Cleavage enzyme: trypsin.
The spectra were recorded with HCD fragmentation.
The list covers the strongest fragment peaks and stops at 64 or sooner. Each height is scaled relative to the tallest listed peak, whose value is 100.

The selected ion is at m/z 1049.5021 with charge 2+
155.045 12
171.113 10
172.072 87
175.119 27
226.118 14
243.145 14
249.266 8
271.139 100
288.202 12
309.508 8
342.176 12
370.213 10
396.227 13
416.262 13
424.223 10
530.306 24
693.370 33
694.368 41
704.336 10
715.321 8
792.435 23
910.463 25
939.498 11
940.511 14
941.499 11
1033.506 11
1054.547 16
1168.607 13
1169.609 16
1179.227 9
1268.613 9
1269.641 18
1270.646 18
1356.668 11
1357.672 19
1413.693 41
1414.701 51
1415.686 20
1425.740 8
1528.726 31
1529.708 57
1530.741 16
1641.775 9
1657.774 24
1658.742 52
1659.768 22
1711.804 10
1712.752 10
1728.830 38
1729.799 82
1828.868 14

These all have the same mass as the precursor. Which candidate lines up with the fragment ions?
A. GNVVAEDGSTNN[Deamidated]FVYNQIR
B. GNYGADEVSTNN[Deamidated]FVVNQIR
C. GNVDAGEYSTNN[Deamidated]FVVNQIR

A: GNVVAEDGSTNN[Deamidated]FVYNQIR. Totals of matched b and y ions: 16 for A, 5 for B and 7 for C.

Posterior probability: 85%
Close rivals: GNVVAEDGSTN[Deamidated]NFVYNQIR (prob. 5%)
Annotated peaks, assuming the first:
b2-NH3	155.045
VA internal	171.113
b2	172.072
y1	175.119
a3	243.145
b3	271.139
y2	288.202
b4	370.213
y3	416.262
b5-NH3	424.223
y4	530.306
y5	693.370
y6	792.435
y7	939.498
y8	1054.547
y10	1269.641
y10 13C	1270.646
y11	1356.668
y12	1413.693
y12 13C	1414.701
y13	1528.726
y14	1657.774